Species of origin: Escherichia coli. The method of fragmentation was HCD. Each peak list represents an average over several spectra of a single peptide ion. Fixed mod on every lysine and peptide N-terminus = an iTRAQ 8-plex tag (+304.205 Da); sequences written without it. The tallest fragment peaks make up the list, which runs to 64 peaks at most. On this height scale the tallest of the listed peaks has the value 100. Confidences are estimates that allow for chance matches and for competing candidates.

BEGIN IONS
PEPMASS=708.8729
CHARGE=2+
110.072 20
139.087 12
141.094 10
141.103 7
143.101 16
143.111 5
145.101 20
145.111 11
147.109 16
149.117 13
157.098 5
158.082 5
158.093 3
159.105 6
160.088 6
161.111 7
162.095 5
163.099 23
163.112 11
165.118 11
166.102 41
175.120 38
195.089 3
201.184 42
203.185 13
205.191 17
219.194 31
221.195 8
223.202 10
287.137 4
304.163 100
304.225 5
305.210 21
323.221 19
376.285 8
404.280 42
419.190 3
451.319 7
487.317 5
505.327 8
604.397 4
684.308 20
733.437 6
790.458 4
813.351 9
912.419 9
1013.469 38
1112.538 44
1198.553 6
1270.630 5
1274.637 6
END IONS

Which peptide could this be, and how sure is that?
VTVEGHADER, almost certain, 99%

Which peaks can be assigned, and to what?
| m/z | ion |
|---|---|
| 175.120 | y1 +R |
| 304.163 | y2 +E |
| 419.190 | y3 +D |
| 684.308 | y6 +GHA |
| 813.351 | y7 +E |
| 912.419 | y8 +V |
| 1013.469 | y9 +T |
| 404.280 | b1 +V |
| 505.327 | b2 +T |
| 604.397 | b3 +V |
| 733.437 | b4 +E |
| 790.458 | b5 +G |
| 158.093 | y1-NH3 |
| 287.137 | y2-NH3 |
| 487.317 | b2-H2O |
| 376.285 | a1 |
| 195.089 | internal-GH |
| 110.072 | imm. H |
| 305.210 | tag ion |